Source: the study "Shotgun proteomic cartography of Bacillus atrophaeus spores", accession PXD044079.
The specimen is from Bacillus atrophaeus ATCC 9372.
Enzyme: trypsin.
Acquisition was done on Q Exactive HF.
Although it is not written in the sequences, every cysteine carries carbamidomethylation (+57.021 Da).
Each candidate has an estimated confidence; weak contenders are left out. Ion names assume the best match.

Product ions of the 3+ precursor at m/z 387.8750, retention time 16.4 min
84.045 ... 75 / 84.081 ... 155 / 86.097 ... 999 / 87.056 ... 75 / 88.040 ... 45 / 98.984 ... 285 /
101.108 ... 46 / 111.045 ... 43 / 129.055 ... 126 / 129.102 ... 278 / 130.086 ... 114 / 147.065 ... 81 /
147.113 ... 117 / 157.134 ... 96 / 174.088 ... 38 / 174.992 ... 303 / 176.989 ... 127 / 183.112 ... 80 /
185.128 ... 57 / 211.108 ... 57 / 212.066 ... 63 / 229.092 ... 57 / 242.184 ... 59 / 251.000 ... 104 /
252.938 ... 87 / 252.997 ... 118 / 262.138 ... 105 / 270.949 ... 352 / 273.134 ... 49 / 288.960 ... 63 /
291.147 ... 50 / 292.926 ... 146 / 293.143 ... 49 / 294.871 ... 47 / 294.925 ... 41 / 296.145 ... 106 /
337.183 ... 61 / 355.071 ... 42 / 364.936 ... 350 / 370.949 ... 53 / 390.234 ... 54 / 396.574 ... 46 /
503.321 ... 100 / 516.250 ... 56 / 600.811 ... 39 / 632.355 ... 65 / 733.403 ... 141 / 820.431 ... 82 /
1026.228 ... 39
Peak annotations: y1+ = 147.113, y2+ = 262.138, y3+ = 390.234, y4+ = 503.321, y5+ = 632.355, y6+ = 733.403, y7+ = 820.431, y1-H2O+ = 129.102, y1-NH3+ = 130.086, y9-NH3++ = 516.250, b2-NH3+ = 211.108, imm(E-H2O) = 84.045, imm(K-NH3) = 84.081, imm(L/I) = 86.097, imm(N) = 87.056, imm(D) = 88.040
Proposed sequence: LNNSTELKDK 99%
Modified residues: none; Monoisotopic mass: 1160.6037 Da; Error: -0.5 ppm; Backbone bonds with an ion: 7 of 9; Protein: General stress protein (BATR1942_20825, A0ABM5M4J8); Position in protein: 88-97; Taxon: Bacillus atrophaeus; Observed mass: 1160.603 Da; Residues the ladder does not order: L1-N3